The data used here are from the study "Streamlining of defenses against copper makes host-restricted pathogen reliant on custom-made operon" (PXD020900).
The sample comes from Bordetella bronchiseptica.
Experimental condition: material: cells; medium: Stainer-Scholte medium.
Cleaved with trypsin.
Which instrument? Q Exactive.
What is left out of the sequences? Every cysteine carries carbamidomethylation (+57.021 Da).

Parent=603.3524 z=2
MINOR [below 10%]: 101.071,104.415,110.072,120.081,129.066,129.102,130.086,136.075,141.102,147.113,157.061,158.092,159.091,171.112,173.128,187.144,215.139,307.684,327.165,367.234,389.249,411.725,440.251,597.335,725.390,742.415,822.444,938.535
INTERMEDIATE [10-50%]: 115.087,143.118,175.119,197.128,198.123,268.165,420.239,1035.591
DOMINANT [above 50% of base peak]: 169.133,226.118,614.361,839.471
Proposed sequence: GIPVPQPQTLR
ID confidence: secure
Lower-ranked matches: none found
PTMs: none
Formula: C54H92N16O15
Mass error: -2.1 ppm
Intensity explained: 90%
Bonds covered: 7 of 10
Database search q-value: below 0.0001
Protein match: Homoserine kinase (thrB, A0ABR4RD62)
Protein positions: 75-85
Precursor neutral mass: 1204.690 Da
Annotation:
101.07,Imm-Q
143.12,a2
158.09,y1-NH3
169.13,PV-CO internal
171.11,b2
175.12,y1
187.14,TL-CO internal
197.13,PV internal
198.12,PQ-CO internal
215.14,TL internal
226.12,PQ internal
268.17,b3
307.68,y5 2+
327.17,PQT internal
367.23,b4
389.25,y3
411.73,y7-NH3 2+
420.24,y7 2+
440.25,PQTL internal
597.34,y5-NH3
614.36,y5
725.39,y6-NH3
742.42,y6
822.44,y7-NH3
839.47,y7
938.54,y8
1035.59,y9